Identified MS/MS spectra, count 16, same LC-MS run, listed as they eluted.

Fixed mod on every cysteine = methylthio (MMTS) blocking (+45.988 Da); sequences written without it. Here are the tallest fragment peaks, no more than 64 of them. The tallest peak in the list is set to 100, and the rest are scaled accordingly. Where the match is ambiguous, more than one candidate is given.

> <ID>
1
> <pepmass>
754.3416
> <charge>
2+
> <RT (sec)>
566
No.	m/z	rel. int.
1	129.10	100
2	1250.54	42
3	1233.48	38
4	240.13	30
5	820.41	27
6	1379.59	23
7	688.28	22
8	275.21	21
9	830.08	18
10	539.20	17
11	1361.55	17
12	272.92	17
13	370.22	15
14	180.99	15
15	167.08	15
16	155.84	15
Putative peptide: KEEDADATEEDKK, fairly high
Monoisotopic mass: 1506.6686 Da
Protein: 40S ribosomal protein S8 (AXG93_4343s1180, A0A176VVF4)
Neutral mass: 1506.669 Da
Peak assignments:
  275.21 y2
  820.41 y7
  1250.54 y11
  1379.59 y12
  688.28 b6
  1233.48 b11
  129.10 y1-H2O
  240.13 b2-H2O

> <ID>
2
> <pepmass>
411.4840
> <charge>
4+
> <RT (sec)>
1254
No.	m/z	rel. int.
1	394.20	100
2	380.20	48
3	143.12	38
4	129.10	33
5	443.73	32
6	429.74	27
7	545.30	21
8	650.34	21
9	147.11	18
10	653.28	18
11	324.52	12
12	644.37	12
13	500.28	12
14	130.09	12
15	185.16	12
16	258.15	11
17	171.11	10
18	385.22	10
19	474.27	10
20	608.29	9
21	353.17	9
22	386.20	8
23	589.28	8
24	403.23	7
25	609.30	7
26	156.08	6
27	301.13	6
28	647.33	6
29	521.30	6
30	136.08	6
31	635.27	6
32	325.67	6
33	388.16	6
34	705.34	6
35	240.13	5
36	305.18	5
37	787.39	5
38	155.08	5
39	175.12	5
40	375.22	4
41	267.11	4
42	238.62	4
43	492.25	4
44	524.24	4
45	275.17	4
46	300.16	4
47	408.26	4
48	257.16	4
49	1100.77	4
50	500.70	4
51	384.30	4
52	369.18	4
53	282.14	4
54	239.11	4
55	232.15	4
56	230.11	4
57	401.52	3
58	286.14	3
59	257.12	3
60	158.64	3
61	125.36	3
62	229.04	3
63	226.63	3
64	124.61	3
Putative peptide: RQVHEHVIVAAQQK, high
Monoisotopic mass: 1641.9063 Da
Protein: RNA helicase (AXG93_4735s1010, A0A176WQ92)
Neutral mass: 1641.907 Da
Peak assignments:
  147.11 y1
  275.17 y2
  403.23 y3
  474.27 y4
  545.30 y5
  644.37 y6
  521.30 b4
  650.34 b5
  325.67 b5++
  787.39 b6
  394.20 b6++
  443.73 b7++
  500.28 b8++
  129.10 y1-H2O
  130.09 y1-NH3
  257.16 y2-H2O
  258.15 y2-NH3
  385.22 y3-H2O
  386.20 y3-NH3
  143.12 internal VA-CO
  171.11 internal VA
  239.11 internal HE-CO
  257.12 internal QQ
  267.11 internal HE

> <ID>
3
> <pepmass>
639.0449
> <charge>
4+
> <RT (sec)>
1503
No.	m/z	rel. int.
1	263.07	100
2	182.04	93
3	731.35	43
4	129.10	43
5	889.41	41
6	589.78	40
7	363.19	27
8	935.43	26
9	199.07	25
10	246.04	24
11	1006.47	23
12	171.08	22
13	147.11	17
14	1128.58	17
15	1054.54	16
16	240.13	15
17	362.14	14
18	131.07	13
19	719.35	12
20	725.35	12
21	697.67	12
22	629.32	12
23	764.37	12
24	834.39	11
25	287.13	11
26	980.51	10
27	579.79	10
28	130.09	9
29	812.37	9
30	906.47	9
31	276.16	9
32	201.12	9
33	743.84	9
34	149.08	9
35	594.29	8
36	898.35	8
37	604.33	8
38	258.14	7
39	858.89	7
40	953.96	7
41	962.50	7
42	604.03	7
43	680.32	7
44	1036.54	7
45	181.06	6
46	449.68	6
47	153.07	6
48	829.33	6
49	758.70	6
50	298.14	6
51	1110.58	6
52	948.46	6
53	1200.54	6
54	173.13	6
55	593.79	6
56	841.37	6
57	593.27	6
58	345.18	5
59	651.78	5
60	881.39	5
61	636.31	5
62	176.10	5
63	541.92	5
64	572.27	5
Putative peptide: DM(+15.99)VTGQKPGHGAGTGHATDDQISEK, high
Monoisotopic mass: 2552.1561 Da
Protein: Uncharacterized protein (AXG93_625s1080, A0A176VC84)
Neutral mass: 2552.150 Da
Peak assignments:
  147.11 y1
  276.16 y2
  363.19 y3
  604.33 y5
  719.35 y6
  834.39 y7
  935.43 y8
  1006.47 y9
  572.27 y10++
  1200.54 y11
  743.84 y15++
  812.37 y16++
  541.92 y16+++
  889.41 y18++
  593.27 y18+++
  697.67 y21+++
  731.35 y22+++
  764.37 y23+++
  263.07 b2
  362.14 b3
  129.10 y1-H2O
  130.09 y1-NH3
  258.14 y2-H2O
  345.18 y3-H2O
  199.07 b2-CH4SO
  298.14 b3-CH4SO
  173.13 internal VT-CO
  201.12 internal VT
  287.13 internal TGQ

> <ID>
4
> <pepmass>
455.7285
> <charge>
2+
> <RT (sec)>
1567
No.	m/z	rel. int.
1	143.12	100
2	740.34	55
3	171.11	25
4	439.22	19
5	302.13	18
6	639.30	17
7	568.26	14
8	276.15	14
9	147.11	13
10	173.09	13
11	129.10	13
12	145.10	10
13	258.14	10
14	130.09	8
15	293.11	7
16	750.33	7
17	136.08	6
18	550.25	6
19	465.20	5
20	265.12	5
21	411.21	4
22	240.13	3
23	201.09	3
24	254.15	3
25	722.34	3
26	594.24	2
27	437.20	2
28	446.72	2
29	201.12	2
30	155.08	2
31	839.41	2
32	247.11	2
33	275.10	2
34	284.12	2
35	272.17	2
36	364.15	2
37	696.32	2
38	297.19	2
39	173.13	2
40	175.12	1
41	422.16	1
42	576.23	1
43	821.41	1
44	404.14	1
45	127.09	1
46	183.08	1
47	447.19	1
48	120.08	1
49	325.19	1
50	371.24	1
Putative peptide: AVTAEYEK, high
Monoisotopic mass: 909.4444 Da
Protein: TATA element modulatory factor 1 TATA binding domain-containing protein (AXG93_3017s1040, A0A176WHG9)
Neutral mass: 909.442 Da
Peak assignments:
  147.11 y1
  276.15 y2
  439.22 y3
  568.26 y4
  639.30 y5
  740.34 y6
  839.41 y7
  171.11 b2
  129.10 y1-H2O
  130.09 y1-NH3
  258.14 y2-H2O
  550.25 y4-H2O
  722.34 y6-H2O
  821.41 y7-H2O
  411.21 y7-H2O++
  254.15 b3-H2O
  325.19 b4-H2O
  143.12 a2
  446.72 precursor-H2O++
  145.10 internal TA-CO
  155.08 internal TA-H2O
  173.09 internal TA
  173.13 internal VT-CO
  183.08 internal AE-H2O
  201.09 internal AE
  201.12 internal VT
  265.12 internal EY-CO
  275.10 internal EY-H2O
  284.12 internal TAE-H2O
  293.11 internal EY
  302.13 internal TAE
  364.15 internal AEY
  404.14 internal EYE-H2O
  422.16 internal EYE
  465.20 internal TAEY
  136.08 imm. Y

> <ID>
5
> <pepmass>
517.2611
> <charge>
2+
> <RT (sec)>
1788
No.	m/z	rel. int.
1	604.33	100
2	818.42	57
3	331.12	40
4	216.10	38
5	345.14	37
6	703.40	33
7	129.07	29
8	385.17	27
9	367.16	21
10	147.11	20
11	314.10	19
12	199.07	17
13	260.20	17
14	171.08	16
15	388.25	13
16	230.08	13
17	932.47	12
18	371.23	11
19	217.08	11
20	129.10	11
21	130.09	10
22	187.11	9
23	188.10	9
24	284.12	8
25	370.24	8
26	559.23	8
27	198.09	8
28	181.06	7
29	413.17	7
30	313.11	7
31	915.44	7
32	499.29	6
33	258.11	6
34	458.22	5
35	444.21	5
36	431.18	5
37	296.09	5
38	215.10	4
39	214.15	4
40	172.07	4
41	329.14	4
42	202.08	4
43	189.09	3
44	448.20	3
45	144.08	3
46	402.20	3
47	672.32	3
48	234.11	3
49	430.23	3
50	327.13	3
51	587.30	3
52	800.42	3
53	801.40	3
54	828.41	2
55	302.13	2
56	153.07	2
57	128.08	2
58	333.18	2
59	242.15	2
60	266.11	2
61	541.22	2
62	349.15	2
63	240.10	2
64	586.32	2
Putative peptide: TNDVSEQIK, high
Monoisotopic mass: 1032.5088 Da
Protein: Uncharacterized protein (AXG93_773s1860, A0A176WCI0)
Neutral mass: 1032.508 Da
Peak assignments:
  147.11 y1
  260.20 y2
  388.25 y3
  604.33 y5
  703.40 y6
  818.42 y7
  932.47 y8
  216.10 b2
  331.12 b3
  129.10 y1-H2O
  130.09 y1-NH3
  370.24 y3-H2O
  371.23 y3-NH3
  499.29 y4-H2O
  586.32 y5-H2O
  587.30 y5-NH3
  800.42 y7-H2O
  801.40 y7-NH3
  915.44 y8-NH3
  458.22 y8-NH3++
  198.09 b2-H2O
  199.07 b2-NH3
  313.11 b3-H2O
  314.10 b3-NH3
  413.17 b4-NH3
  188.10 a2
  187.11 internal VS
  189.09 internal SE-CO
  202.08 internal ND-CO
  214.15 internal QI-CO
  215.10 internal DV
  217.08 internal SE
  230.08 internal ND
  240.10 internal EQ-H2O
  242.15 internal QI
  258.11 internal EQ
  284.12 internal DVS-H2O
  302.13 internal DVS
  327.13 internal SEQ-H2O
  329.14 internal NDV
  345.14 internal SEQ
  431.18 internal DVSE
  444.21 internal VSEQ

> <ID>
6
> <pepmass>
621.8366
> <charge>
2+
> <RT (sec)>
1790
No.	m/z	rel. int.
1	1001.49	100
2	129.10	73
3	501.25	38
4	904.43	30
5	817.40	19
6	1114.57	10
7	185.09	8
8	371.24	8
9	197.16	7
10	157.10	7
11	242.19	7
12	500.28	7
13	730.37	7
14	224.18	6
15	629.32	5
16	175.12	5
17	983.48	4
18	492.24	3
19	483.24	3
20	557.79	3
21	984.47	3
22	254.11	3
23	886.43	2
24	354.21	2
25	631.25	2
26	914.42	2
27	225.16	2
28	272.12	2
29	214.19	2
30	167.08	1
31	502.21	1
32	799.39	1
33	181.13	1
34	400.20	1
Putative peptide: KLPSSTEEPVR, high
Monoisotopic mass: 1241.6616 Da
Neutral mass: 1241.659 Da
Peak assignments:
  175.12 y1
  371.24 y3
  500.28 y4
  629.32 y5
  730.37 y6
  817.40 y7
  904.43 y8
  1001.49 y9
  501.25 y9++
  1114.57 y10
  557.79 y10++
  242.19 b2
  354.21 y3-NH3
  799.39 y7-H2O
  400.20 y7-H2O++
  886.43 y8-H2O
  983.48 y9-H2O
  984.47 y9-NH3
  492.24 y9-H2O++
  224.18 b2-H2O
  225.16 b2-NH3
  214.19 a2
  157.10 internal PS-CO
  167.08 internal PS-H2O
  185.09 internal PS
  254.11 internal PSS-H2O
  272.12 internal PSS
  502.21 internal PSSTE
  631.25 internal PSSTEE

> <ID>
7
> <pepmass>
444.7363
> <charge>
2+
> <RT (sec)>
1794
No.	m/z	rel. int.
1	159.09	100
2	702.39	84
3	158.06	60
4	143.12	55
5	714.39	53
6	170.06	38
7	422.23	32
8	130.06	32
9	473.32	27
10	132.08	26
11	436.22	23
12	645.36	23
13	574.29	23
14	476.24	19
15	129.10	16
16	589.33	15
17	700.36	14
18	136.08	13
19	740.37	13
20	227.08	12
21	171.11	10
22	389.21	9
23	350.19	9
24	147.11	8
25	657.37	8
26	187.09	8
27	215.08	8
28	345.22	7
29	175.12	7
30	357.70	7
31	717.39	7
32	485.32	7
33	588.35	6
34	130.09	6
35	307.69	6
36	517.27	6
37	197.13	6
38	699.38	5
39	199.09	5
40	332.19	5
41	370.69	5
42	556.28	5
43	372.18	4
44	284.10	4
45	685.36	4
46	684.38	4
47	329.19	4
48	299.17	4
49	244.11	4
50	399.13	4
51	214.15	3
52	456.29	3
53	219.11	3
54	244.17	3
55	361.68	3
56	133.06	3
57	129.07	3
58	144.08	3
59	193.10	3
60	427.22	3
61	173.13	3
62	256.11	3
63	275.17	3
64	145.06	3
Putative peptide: WGGDGLRK, high
Monoisotopic mass: 887.4613 Da
Neutral mass: 887.458 Da
Peak assignments:
  147.11 y1
  473.32 y4
  588.35 y5
  645.36 y6
  702.39 y7
  244.11 b2
  129.10 y1-H2O
  130.09 y1-NH3
  456.29 y4-NH3
  684.38 y7-H2O
  685.36 y7-NH3
  436.22 precursor-NH3++
  159.09 imm. W

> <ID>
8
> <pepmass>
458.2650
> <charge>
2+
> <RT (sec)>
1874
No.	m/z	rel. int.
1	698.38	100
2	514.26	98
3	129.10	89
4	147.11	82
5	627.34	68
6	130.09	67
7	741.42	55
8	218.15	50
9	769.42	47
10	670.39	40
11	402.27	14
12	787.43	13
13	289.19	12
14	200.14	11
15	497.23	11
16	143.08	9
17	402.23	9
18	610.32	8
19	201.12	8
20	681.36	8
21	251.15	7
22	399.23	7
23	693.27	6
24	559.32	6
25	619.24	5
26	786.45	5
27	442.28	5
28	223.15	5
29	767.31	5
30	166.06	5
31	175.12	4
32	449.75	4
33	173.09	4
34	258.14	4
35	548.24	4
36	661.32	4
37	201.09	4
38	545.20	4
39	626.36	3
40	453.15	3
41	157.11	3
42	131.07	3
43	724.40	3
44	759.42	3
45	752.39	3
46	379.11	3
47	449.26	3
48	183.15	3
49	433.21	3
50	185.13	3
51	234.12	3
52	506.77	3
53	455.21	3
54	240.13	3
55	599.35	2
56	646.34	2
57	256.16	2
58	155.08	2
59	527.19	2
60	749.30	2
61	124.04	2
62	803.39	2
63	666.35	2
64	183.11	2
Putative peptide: RLEDLAAK, high
Monoisotopic mass: 914.5185 Da
Neutral mass: 914.515 Da
Peak assignments:
  147.11 y1
  218.15 y2
  289.19 y3
  402.27 y4
  646.34 y6
  759.42 y7
  399.23 b3
  514.26 b4
  627.34 b5
  698.38 b6
  769.42 b7
  129.10 y1-H2O
  130.09 y1-NH3
  200.14 y2-H2O
  201.12 y2-NH3
  497.23 b4-NH3
  610.32 b5-NH3
  681.36 b6-NH3
  752.39 b7-NH3
  599.35 a5
  670.39 a6
  741.42 a7
  449.26 precursor-H2O++
  449.75 precursor-NH3++
  185.13 internal LA
Apparently also in the isolation window: AAIIDSGNR, charge 2, m/z 458.75; its peaks: b2 143.08, y1 175.12, b3 256.16, y4 433.21, y5 548.24, y6 661.32

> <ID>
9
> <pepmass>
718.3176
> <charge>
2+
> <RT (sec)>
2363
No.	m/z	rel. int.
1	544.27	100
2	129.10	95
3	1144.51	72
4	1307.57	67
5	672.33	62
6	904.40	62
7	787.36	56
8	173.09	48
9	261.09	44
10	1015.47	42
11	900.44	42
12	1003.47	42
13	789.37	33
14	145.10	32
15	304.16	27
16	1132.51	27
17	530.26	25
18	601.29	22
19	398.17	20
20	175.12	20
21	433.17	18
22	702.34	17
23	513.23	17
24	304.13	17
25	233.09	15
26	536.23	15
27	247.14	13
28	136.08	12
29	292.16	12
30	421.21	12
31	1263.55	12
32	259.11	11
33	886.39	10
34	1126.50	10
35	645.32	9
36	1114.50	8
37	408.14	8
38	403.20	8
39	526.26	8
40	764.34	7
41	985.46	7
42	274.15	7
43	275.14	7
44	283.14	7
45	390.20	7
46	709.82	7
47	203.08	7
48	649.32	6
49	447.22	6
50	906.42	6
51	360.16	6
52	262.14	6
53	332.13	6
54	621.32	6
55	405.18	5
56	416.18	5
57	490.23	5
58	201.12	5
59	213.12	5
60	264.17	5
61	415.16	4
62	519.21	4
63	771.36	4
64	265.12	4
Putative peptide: TAMEVDSGTPGGADK, high
Monoisotopic mass: 1434.6297 Da
Protein: H/ACA ribonucleoprotein complex subunit 2 (AXG93_1962s1750, A0A176WDK1)
Neutral mass: 1434.621 Da
Peak assignments:
  262.14 y2
  390.20 y4
  447.22 y5
  544.27 y6
  645.32 y7
  702.34 y8
  789.37 y9
  904.40 y10
  1003.47 y11
  1132.51 y12
  1263.55 y13
  173.09 b2
  304.13 b3
  433.17 b4
  129.10 y1-H2O
  526.26 y6-H2O
  771.36 y9-H2O
  886.39 y10-H2O
  985.46 y11-H2O
  1114.50 y12-H2O
  415.16 b4-H2O
  145.10 a2
  405.18 a4
  283.14 internal PGGA
  332.13 internal AME
  360.16 internal MEV
  398.17 internal PGGAD
Apparently also in the isolation window: KYEDIDAAPEER, charge 2, m/z 718.34; its peaks: y1 175.12, b2 292.16, y2 304.16, b3 421.21, y4 530.26, b4 536.23, y5 601.29, b5 649.32, y6 672.33, b6 764.34, y7 787.36, y8 900.44, b8 906.42, y9 1015.47, y10 1144.51, y11 1307.57

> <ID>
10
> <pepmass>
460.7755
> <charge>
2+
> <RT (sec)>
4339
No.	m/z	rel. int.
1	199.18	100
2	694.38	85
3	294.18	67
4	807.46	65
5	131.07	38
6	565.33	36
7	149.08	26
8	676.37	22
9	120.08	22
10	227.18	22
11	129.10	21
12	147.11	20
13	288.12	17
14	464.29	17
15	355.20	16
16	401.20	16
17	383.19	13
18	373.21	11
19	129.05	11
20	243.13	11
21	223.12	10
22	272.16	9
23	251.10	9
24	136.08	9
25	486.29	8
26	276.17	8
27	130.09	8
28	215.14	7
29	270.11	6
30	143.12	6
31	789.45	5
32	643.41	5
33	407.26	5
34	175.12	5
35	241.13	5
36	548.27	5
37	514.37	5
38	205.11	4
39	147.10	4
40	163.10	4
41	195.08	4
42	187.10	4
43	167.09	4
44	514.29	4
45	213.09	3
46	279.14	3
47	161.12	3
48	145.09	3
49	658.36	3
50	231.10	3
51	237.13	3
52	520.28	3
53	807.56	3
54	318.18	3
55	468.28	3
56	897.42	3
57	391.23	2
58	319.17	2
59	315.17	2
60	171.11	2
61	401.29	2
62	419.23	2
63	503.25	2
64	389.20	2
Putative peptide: ILETGIFK, high
Monoisotopic mass: 919.5379 Da
Protein: Protein SCAI (AXG93_3242s1120, A0A176WGX8)
Neutral mass: 919.536 Da
Peak assignments:
  147.11 y1
  294.18 y2
  407.26 y3
  464.29 y4
  565.33 y5
  694.38 y6
  807.46 y7
  227.18 b2
  514.29 b5
  129.10 y1-H2O
  130.09 y1-NH3
  276.17 y2-H2O
  676.37 y6-H2O
  789.45 y7-H2O
  199.18 a2
  486.29 a5
  143.12 internal GI-CO
  171.11 internal GI
  213.09 internal ET-H2O
  215.14 internal LE-CO
  231.10 internal ET
  243.13 internal LE
  270.11 internal ETG-H2O
  272.16 internal TGI
  288.12 internal ETG
  318.18 internal GIF
  401.20 internal LETG
  419.23 internal TGIF
  120.08 imm. F

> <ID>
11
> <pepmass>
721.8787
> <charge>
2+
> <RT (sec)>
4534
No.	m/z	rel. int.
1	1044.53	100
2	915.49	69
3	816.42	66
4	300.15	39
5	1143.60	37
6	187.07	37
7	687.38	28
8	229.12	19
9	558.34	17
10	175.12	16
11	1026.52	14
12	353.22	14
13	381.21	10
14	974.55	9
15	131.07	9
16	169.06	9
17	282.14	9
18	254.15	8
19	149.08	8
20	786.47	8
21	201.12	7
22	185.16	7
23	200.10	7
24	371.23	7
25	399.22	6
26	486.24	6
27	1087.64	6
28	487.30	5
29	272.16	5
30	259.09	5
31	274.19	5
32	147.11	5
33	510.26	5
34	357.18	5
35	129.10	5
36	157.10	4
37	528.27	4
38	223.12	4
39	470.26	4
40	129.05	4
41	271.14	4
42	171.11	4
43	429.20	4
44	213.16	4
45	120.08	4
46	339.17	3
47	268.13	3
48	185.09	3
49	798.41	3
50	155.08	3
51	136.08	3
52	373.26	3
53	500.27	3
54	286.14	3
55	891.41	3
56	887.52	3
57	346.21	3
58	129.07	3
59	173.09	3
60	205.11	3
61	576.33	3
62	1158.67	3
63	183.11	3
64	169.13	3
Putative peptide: EGLVEVEEANVVR, high
Monoisotopic mass: 1441.7413 Da
Protein: Uncharacterized protein (Mp_1g10310, A0AAF6ANL3)
Neutral mass: 1441.743 Da
Peak assignments:
  175.12 y1
  274.19 y2
  373.26 y3
  487.30 y4
  558.34 y5
  687.38 y6
  816.42 y7
  915.49 y8
  1044.53 y9
  1143.60 y10
  187.07 b2
  300.15 b3
  399.22 b4
  528.27 b5
  798.41 y7-H2O
  1026.52 y9-H2O
  169.06 b2-H2O
  282.14 b3-H2O
  381.21 b4-H2O
  510.26 b5-H2O
  272.16 a3
  371.23 a4
  500.27 a5
  171.11 internal GL
  185.16 internal LV-CO
  201.12 internal VE-CO
  213.16 internal LV
  229.12 internal VE
  259.09 internal EE
  429.20 internal VEEA
Apparently also in the isolation window: SPTALSTPLATSLGK, charge 2, m/z 722.41; its peaks: y1 147.11, b2 185.09, b3 286.14, b4 357.18, b5 470.26, y6 576.33, y8 786.47, y9 887.52, y10 974.55, y11 1087.64, y12 1158.67

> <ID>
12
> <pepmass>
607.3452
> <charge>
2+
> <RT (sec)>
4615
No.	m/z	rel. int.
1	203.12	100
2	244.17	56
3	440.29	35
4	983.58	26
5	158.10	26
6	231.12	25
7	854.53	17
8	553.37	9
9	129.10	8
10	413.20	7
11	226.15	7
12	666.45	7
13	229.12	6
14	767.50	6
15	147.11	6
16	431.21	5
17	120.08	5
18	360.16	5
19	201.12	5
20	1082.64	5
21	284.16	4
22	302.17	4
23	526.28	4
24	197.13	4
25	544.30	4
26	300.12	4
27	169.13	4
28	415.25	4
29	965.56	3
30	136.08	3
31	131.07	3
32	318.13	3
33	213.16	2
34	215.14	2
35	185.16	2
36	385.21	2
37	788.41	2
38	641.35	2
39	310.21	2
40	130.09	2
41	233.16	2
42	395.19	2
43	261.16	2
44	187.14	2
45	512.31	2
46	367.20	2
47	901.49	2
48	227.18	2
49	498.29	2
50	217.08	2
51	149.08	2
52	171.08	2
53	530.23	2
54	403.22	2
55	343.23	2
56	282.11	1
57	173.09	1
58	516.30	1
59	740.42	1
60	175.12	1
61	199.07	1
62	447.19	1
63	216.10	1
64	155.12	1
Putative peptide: MVESTLLPVPK, high
Monoisotopic mass: 1212.6788 Da
Protein: Uncharacterized protein (AXG93_1823s1020, A0A176VWK6)
Neutral mass: 1212.676 Da
Peak assignments:
  147.11 y1
  244.17 y2
  343.23 y3
  440.29 y4
  553.37 y5
  666.45 y6
  767.50 y7
  854.53 y8
  983.58 y9
  1082.64 y10
  231.12 b2
  360.16 b3
  447.19 b4
  129.10 y1-H2O
  130.09 y1-NH3
  226.15 y2-H2O
  965.56 y9-H2O
  530.23 b5-H2O
  203.12 a2
  169.13 internal PV-CO
  187.14 internal TL-CO
  197.13 internal PV
  199.07 internal ES-H2O
  201.12 internal VE-CO
  215.14 internal TL
  217.08 internal ES
  227.18 internal LL
  229.12 internal VE
  284.16 internal STL-H2O
  300.12 internal EST-H2O
  302.17 internal STL
  310.21 internal LPV
  318.13 internal EST
  415.25 internal STLL
  431.21 internal ESTL

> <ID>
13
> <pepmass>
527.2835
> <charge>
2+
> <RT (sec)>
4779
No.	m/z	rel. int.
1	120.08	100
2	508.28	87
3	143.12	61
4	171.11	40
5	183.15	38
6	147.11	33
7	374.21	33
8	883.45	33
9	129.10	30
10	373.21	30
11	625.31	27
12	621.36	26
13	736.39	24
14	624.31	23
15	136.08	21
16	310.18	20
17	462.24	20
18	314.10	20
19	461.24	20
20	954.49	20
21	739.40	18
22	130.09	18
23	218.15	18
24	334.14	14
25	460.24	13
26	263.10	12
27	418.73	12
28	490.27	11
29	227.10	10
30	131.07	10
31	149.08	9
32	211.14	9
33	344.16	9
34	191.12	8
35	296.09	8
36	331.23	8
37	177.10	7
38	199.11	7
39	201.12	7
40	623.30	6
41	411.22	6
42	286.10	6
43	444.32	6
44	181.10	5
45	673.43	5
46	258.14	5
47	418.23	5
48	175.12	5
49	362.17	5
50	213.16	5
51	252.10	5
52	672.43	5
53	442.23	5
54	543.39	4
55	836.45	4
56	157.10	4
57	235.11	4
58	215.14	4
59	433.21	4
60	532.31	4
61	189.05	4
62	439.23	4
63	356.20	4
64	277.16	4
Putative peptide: VAFDIPTYK, high
Monoisotopic mass: 1052.5542 Da
Neutral mass: 1052.552 Da
Peak assignments:
  147.11 y1
  310.18 y2
  411.22 y3
  508.28 y4
  621.36 y5
  736.39 y6
  883.45 y7
  442.23 y7++
  954.49 y8
  171.11 b2
  433.21 b4
  129.10 y1-H2O
  130.09 y1-NH3
  490.27 y4-H2O
  143.12 a2
  181.10 internal PT-H2O
  183.15 internal IP-CO
  199.11 internal PT
  211.14 internal IP
  235.11 internal FD-CO
  263.10 internal FD
  334.14 internal AFD
  344.16 internal PTY-H2O
  362.17 internal PTY
  120.08 imm. F
  136.08 imm. Y
Apparently also in the isolation window: KKAEDEGFEVLIAK, charge 3, m/z 526.29; its peaks: y2 218.15, y3 331.23, y4 444.32, y5 543.39, y6 672.43

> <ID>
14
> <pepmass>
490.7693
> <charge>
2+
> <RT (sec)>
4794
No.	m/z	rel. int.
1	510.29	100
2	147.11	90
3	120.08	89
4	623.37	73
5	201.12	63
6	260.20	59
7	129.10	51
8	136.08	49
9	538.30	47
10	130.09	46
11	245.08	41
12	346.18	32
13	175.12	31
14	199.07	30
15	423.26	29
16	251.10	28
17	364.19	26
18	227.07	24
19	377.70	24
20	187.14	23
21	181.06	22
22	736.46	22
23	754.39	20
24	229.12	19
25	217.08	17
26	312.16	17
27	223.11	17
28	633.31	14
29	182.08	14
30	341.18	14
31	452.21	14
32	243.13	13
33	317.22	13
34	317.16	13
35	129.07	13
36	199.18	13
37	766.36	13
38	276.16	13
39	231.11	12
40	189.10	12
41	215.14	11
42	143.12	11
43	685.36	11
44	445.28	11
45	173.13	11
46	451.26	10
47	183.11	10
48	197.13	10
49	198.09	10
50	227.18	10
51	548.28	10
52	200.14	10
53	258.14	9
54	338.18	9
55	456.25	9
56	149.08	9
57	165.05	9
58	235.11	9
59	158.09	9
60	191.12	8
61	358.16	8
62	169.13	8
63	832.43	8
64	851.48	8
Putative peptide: EDIISYIK, high
Monoisotopic mass: 979.5226 Da
Protein: Uncharacterized protein (AXG93_2381s1380, A0A176VQ56)
Neutral mass: 979.524 Da
Peak assignments:
  147.11 y1
  260.20 y2
  423.26 y3
  510.29 y4
  623.37 y5
  736.46 y6
  851.48 y7
  245.08 b2
  358.16 b3
  129.10 y1-H2O
  130.09 y1-NH3
  227.07 b2-H2O
  217.08 a2
  346.18 internal ISY-H2O
  364.19 internal ISY
  136.08 imm. Y

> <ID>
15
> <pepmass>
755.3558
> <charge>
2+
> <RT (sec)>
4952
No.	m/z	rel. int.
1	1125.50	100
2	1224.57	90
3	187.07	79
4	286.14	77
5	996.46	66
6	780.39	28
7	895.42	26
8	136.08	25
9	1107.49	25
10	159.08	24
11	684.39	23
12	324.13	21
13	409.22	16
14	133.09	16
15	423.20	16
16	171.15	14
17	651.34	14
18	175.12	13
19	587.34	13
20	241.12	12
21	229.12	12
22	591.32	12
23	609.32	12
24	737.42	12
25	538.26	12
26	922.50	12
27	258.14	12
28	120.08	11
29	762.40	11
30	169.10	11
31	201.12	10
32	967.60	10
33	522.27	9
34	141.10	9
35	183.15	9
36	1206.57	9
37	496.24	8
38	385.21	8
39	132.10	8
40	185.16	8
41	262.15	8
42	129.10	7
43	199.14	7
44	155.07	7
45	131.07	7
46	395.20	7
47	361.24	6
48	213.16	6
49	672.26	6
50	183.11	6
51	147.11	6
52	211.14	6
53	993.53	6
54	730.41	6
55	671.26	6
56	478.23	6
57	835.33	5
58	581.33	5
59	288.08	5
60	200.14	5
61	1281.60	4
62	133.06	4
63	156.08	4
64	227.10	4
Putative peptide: DAVVETDELEFSR, high
Monoisotopic mass: 1508.6995 Da
Protein: Ribosomal RNA-processing protein 14/surfeit locus protein 6 C-terminal domain-containing protein (AXG93_4343s1250, A0A176VU80)
Neutral mass: 1508.697 Da
Peak assignments:
  175.12 y1
  262.15 y2
  409.22 y3
  538.26 y4
  651.34 y5
  780.39 y6
  895.42 y7
  996.46 y8
  1125.50 y9
  1224.57 y10
  187.07 b2
  286.14 b3
  385.21 b4
  1107.49 y9-H2O
  1206.57 y10-H2O
  496.24 b5-H2O
  159.08 a2
  258.14 a3
  171.15 internal VV-CO
  199.14 internal VV
  201.12 internal VE-CO
  229.12 internal VE
  120.08 imm. F

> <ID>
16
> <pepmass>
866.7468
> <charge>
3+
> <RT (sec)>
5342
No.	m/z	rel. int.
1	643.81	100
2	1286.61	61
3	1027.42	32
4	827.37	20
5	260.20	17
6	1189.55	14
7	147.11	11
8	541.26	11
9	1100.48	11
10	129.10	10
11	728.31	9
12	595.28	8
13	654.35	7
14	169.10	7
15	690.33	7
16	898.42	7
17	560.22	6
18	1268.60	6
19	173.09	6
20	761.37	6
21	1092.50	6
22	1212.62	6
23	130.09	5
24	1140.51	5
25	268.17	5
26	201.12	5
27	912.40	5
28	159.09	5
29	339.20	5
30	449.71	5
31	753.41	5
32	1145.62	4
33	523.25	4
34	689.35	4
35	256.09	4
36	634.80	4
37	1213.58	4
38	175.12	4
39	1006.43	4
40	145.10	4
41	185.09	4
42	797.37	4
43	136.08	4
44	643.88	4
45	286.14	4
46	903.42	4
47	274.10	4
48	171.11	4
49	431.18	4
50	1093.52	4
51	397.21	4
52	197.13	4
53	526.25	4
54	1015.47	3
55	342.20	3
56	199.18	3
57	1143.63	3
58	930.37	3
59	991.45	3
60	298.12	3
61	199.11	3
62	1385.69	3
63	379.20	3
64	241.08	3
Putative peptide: TAEEEPAVASDLVPPTTEAAEDDIK, high
Monoisotopic mass: 2597.2232 Da
Protein: Uncharacterized protein (AXG93_2381s1380, A0A176VQ56)
Neutral mass: 2597.219 Da
Peak assignments:
  147.11 y1
  260.20 y2
  690.33 y6
  761.37 y7
  991.45 y9
  1092.50 y10
  1189.55 y11
  595.28 y11++
  1286.61 y12
  643.81 y12++
  1385.69 y13
  173.09 b2
  431.18 b4
  560.22 b5
  728.31 b7
  827.37 b8
  898.42 b9
  1100.48 b11
  129.10 y1-H2O
  130.09 y1-NH3
  1268.60 y12-H2O
  634.80 y12-H2O++
  145.10 a2
  169.10 internal PA
  171.11 internal AV
  197.13 internal VP
  199.11 internal PT
  256.09 internal ASD-H2O
  268.17 internal PAV
  274.10 internal ASD
  339.20 internal PAVA
  397.21 internal EPAV
  526.25 internal PPTTE
  541.26 internal PAVASD

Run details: Origin (species): Marchantia polymorpha. The digesting enzyme was trypsin. Instrument used: Orbitrap Exploris 480. Fragmentation used: HCD.